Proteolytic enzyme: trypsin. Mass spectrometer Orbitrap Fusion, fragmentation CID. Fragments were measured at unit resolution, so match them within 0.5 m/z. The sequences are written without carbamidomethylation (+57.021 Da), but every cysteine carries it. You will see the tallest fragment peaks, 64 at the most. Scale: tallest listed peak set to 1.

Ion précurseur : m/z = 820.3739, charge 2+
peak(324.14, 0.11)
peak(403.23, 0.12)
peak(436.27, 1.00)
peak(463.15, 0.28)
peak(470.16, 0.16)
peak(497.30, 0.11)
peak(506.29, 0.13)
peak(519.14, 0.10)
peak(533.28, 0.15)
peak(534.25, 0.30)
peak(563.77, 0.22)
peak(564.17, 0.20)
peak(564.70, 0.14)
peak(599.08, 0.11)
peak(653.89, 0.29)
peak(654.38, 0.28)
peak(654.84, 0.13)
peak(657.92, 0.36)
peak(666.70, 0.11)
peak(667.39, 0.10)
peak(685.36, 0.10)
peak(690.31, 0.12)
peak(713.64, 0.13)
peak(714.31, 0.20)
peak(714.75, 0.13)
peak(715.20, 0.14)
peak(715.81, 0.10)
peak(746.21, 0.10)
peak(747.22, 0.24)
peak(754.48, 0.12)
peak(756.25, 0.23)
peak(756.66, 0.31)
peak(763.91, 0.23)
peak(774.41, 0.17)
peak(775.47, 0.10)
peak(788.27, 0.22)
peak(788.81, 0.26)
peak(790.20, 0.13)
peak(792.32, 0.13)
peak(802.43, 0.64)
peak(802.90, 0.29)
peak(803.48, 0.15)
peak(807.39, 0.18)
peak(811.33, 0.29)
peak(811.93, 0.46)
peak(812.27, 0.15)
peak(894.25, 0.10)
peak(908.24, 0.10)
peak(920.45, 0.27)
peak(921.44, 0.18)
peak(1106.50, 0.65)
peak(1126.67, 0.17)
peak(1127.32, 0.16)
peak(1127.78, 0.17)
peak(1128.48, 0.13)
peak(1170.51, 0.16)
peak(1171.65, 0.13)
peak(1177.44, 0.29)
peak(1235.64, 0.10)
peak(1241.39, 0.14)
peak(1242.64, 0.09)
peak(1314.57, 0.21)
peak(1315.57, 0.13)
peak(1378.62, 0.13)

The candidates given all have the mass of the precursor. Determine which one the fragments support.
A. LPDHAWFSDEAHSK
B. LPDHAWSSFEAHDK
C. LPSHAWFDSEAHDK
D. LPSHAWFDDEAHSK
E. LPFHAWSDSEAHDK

B, that is, LPDHAWSSFEAHDK. Matched b and y fragment ions: 10 for A, 19 for B, 10 for C, 4 for D and 9 for E.

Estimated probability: 0.99
Ions assigned:
470.16  y4
746.21  y6
920.45  y8
1106.50  y9
1177.44  y10
1314.57  y11
657.92  y11++
763.91  y13++
463.15  b4
534.25  b5
807.39  b7
894.25  b8
1170.51  b10
1378.62  b12
506.29  a5
811.33  precursor-H2O++
921.44  y8 M+1
1171.65  b10 M+1
1315.57  y11 M+1